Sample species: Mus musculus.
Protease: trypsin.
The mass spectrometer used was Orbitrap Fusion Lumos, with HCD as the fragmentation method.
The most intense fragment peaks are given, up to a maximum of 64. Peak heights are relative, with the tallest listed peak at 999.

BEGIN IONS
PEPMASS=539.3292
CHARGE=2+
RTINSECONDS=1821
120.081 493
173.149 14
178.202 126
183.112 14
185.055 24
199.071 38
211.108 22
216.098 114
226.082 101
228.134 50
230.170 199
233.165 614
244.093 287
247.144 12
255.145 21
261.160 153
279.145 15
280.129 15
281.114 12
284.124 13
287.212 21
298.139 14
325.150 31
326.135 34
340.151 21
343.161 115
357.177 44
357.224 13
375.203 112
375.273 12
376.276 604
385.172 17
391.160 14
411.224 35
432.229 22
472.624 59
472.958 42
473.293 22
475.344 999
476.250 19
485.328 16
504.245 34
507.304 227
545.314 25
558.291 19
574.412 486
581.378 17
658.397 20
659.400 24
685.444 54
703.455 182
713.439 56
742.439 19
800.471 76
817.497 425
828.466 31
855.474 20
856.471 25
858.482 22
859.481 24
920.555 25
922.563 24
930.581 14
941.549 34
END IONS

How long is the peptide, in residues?
Peptide length = 7 residues.

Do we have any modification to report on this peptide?
Yes, the following: a TMT 6/10/11-plex tag on K7.

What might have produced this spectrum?
- FINEVVK[TMT6plex]: 99%

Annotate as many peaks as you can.
imm. F	120.081
internal NE-CO	216.098
internal NE-H2O	226.082
internal IN	228.134
cleaved tag	230.170
a2	233.165
internal NE	244.093
b2	261.160
internal NEV-H2O	325.150
internal NEV	343.161
internal INE	357.177
b3	375.203
y1	376.276
y2	475.344
a4	476.250
b4	504.245
y3	574.412
y4-H2O	685.444
y4	703.455
y5-NH3	800.471
y5	817.497
y6	930.581

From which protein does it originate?
4-trimethylaminobutyraldehyde dehydrogenase (Aldh9a1, Q9JLJ2), residues 304 to 310.